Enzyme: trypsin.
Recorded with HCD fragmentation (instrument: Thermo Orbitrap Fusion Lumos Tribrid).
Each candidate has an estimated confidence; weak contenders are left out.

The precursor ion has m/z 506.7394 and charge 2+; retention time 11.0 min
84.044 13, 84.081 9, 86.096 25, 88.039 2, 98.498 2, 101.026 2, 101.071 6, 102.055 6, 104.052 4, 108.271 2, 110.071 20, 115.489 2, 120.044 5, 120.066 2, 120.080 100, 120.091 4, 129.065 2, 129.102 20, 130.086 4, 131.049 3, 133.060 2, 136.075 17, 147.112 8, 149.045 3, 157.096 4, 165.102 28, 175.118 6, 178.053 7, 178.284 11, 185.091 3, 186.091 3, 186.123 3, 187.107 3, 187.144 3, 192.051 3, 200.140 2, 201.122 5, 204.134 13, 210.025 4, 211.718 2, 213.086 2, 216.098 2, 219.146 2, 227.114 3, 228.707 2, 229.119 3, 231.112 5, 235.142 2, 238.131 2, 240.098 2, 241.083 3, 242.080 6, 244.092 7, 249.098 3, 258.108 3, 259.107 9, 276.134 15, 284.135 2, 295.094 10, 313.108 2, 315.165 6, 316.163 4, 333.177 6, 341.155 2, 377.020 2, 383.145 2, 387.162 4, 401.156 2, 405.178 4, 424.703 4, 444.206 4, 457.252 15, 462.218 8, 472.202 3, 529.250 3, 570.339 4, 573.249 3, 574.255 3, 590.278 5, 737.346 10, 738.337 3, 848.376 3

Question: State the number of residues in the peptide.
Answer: Residues: 8.

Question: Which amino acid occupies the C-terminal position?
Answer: K, that is, lysine.

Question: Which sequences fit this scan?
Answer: FQFQEEGK
Posterior probability: 0.99

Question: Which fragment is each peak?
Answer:
| m/z | ion |
|---|---|
| 147.112 | y1 |
| 204.134 | y2 |
| 333.177 | y3 |
| 462.218 | y4 |
| 590.278 | y5 |
| 737.346 | y6 |
| 276.134 | b2 |
| 129.102 | y1-H2O |
| 130.086 | y1-NH3 |
| 186.123 | y2-H2O |
| 187.107 | y2-NH3 |
| 315.165 | y3-H2O |
| 444.206 | y4-H2O |
| 573.249 | y5-NH3 |
| 848.376 | y7-NH3 |
| 259.107 | b2-NH3 |
| 405.178 | internal FQE |
| 84.044 | imm. E-H2O |
| 84.081 | imm. K-NH3 |
| 101.071 | imm. Q |
| 102.055 | imm. E |
| 120.080 | imm. F |

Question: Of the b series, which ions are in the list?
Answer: b2.